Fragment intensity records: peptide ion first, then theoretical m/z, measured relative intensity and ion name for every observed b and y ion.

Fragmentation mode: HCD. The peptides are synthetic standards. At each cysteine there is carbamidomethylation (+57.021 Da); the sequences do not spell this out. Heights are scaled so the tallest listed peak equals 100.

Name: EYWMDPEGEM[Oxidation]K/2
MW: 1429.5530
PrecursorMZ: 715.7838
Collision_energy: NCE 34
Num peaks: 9
147.113 46 y1
293.113 7 b2
294.148 13 y2
480.212 20 y4
610.233 8 b4
706.308 100 y6
821.335 26 y7
952.375 19 y8
1138.454 13 y9

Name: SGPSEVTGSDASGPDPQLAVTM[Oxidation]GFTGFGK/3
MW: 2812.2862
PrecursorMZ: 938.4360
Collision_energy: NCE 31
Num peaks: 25
145.061 5 b2
147.113 100 y1
204.134 55 y2
242.114 15 b3
329.146 15 b4
351.203 60 y3
408.224 47 y4
509.272 22 y5
713.362 54 y7
715.326 17 b8
735.376 28 y14++
802.358 33 b9
860.397 62 y8
869.927 7 y17++
917.385 52 b10
961.445 99 y9
988.422 21 b11
1060.513 55 y10
1075.454 6 b12
1078.502 9 y22++
1131.550 89 y11
1132.475 5 b13
1286.597 25 y26++
1344.555 13 b15
1372.693 8 y13

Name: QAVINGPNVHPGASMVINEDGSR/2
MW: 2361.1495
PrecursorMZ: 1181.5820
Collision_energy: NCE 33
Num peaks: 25
175.119 11 y1
200.103 10 b2
299.171 13 b3
319.172 38 y3
434.199 8 y4
666.814 3 y13++
677.285 7 y6
735.344 3 y14++
790.369 5 y7
889.437 3 y8
890.426 4 y17++
893.484 3 b9
918.937 7 y18++
975.958 4 y19++
1020.478 4 y9
1030.543 9 b10
1032.500 4 y20++
1107.510 7 y10
1178.547 3 y11
1235.568 10 y12
1332.621 100 y13
1469.680 20 y14
1568.749 3 y15
1779.844 3 y17
1950.909 3 y19

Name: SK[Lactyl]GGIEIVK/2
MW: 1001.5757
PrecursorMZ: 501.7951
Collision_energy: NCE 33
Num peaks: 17
147.113 24 y1
246.181 20 y2
258.145 6 b5++
288.155 19 b2
345.177 11 b3
359.265 9 y3
402.198 1 b4
458.279 9 y8++
488.308 8 y4
515.282 2 b5
601.392 2 y5
644.325 5 b6
658.413 10 y6
715.435 100 y7
757.409 2 b7
856.477 1 b8
915.551 2 y8

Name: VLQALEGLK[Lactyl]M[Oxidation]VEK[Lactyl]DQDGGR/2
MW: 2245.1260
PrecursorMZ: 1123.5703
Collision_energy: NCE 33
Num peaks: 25
175.119 15 y1
213.160 32 b2
232.140 8 y2
289.162 100 y3
341.218 66 b3
404.189 22 y4
412.255 56 b4
525.340 14 b5
532.247 69 y5
647.274 43 y6
654.382 7 b6
711.404 17 b7
824.488 7 b8
847.390 58 y7
976.433 72 y8
1024.604 6 b9
1075.501 48 y9
1222.537 43 y10
1422.653 35 y11
1535.737 8 y12
1592.758 43 y13
1721.801 21 y14
1834.885 8 y15
1842.952 8 b15
1905.922 4 y16

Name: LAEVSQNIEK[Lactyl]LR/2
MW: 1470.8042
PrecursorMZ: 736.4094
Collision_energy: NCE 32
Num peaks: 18
175.119 100 y1
185.128 58 b2
288.203 20 y2
314.171 70 b3
488.319 6 y3
500.271 9 b5
579.828 6 y9++
617.362 25 y4
628.330 7 b6
730.446 19 y5
844.489 43 y6
855.457 10 b8
972.547 17 y7
984.500 4 b9
1059.579 69 y8
1158.648 18 y9
1184.616 2 b10
1287.690 10 y10

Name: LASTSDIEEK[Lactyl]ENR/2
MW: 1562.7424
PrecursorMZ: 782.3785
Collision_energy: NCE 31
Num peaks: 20
175.119 72 y1
185.128 86 b2
272.160 28 b3
289.162 52 y2
418.204 23 y3
460.240 4 b5
575.267 18 b6
618.321 44 y4
638.301 5 b11++
688.351 1 b7
747.363 49 y5
817.394 2 b8
876.406 100 y6
989.490 42 y7
1104.517 53 y8
1191.549 70 y9
1275.595 6 b11
1292.596 35 y10
1379.629 38 y11
1450.666 2 y12

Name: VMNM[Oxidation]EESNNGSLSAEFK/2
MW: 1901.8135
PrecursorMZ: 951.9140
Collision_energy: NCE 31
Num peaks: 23
147.113 5 y1
231.116 3 b2
294.181 8 y2
345.159 3 b3
423.224 2 y3
494.261 5 y4
581.293 6 y5
621.237 2 b5
694.377 2 y6
706.320 1 y13++
750.280 1 b6
779.838 1 y14++
781.409 1 y7
836.860 1 y15++
837.312 1 b7
838.430 4 y8
902.380 1 y16++
952.473 100 y9
1066.516 2 y10
1153.548 7 y11
1282.591 3 y12
1411.634 1 y13
1672.712 1 y15

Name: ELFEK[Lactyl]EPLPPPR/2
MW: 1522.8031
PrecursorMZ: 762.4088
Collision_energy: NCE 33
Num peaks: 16
175.119 14 y1
243.134 18 b2
272.172 7 y2
369.224 17 y3
390.202 5 b3
466.277 84 y4
519.245 3 b4
579.361 5 y5
641.346 1 y10++
676.414 100 y6
719.361 3 b5
805.457 36 y7
848.404 3 b6
1005.573 28 y8
1134.615 22 y9
1281.684 18 y10

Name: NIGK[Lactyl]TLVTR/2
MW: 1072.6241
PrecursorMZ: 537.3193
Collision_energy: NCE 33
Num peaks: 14
175.119 5 y1
228.134 13 b2
276.167 5 y2
285.156 2 b3
375.235 5 y3
395.245 1 y6++
480.298 1 y8++
488.319 7 y4
586.320 1 b5
589.367 21 y5
699.404 1 b6
789.483 9 y6
846.504 100 y7
959.588 1 y8

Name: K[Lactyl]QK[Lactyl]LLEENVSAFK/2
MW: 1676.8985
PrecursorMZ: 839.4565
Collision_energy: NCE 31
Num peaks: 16
147.113 100 y1
294.181 21 y2
329.182 69 b2
333.184 1 y6++
365.218 51 y3
452.250 6 y4
529.298 40 b3
642.382 7 b4
665.362 7 y6
675.369 3 y11++
739.398 14 y12++
794.404 9 y7
923.447 11 y8
1036.531 17 y9
1149.615 15 y10
1349.731 2 y11

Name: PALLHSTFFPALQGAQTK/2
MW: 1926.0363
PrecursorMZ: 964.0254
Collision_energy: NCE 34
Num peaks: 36
147.113 12 y1
169.097 62 b2
248.160 24 y2
282.181 100 b3
376.219 10 y3
395.265 21 b4
447.256 11 y4
504.278 42 y5
507.774 2 b9++
532.324 36 b5
556.300 2 b10++
591.819 9 b11++
619.356 15 b6
632.336 20 y6
648.361 2 b12++
720.404 8 b7
740.901 2 b14++
745.420 16 y7
766.896 9 y14++
816.457 6 y8
823.438 2 y15++
867.472 18 b8
913.510 83 y9
915.499 9 y17++
1014.541 30 b9
1060.579 31 y10
1111.594 3 b10
1182.631 12 b11
1207.647 19 y11
1295.715 10 b12
1308.695 20 y12
1395.727 45 y13
1423.773 5 b13
1532.786 24 y14
1551.832 4 b15
1645.870 3 y15

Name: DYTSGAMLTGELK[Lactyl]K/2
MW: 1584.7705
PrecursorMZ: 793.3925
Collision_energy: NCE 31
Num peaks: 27
147.113 35 y1
279.098 87 b2
347.229 70 y2
380.145 27 b3
430.758 1 y7++
460.313 42 y3
467.177 3 b4
496.278 2 y8++
524.199 8 b5
531.797 1 y9++
560.308 1 y10++
589.356 9 y4
595.236 17 b6
603.824 1 y11++
646.377 66 y5
726.276 8 b7
747.425 100 y6
839.360 1 b8
860.509 71 y7
940.408 1 b9
991.549 78 y8
997.430 1 b10
1062.586 31 y9
1119.608 60 y10
1126.472 3 b11
1206.640 56 y11
1307.688 21 y12

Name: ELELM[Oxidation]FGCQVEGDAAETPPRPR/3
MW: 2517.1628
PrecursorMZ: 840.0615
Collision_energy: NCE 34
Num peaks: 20
175.119 100 y1
243.134 94 b2
272.172 28 y2
311.693 33 y5++
372.177 48 b3
462.257 12 y8++
485.261 12 b4
497.775 66 y9++
583.799 28 y11++
622.378 56 y5
648.321 48 y12++
697.855 40 y13++
723.426 40 y6
761.884 28 y14++
841.899 46 y15++
870.410 47 y16++
994.543 73 y9
1074.004 14 y19++
1166.591 35 y11
1195.067 35 y21++